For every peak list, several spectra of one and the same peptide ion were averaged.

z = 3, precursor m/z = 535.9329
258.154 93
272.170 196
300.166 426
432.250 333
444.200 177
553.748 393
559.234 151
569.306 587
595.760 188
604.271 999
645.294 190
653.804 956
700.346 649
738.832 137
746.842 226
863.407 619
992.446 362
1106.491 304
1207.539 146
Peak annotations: 272.170: a2+, 300.166: b2+, 432.250: y4+, 444.200: internal VTNE, 553.748: y9++, 569.306: y5+, 595.760: y10-NH3++, 604.271: y10++, 645.294: y11-NH3++, 653.804: y11++, 700.346: y6+, 746.842: y12++, 863.407: y7+, 992.446: y8+, 1106.491: y9+, 1207.539: y10+
Assignment: LWVTNEYMHSGIR, probability 99%
Modifications: none; Elemental formula: C72H108N20O20S; Intensity explained: 95%; Bonds covered: 9 of 12; Order taken from the database: S10-R13

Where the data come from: Biological source: Zea mays. These are CID spectra.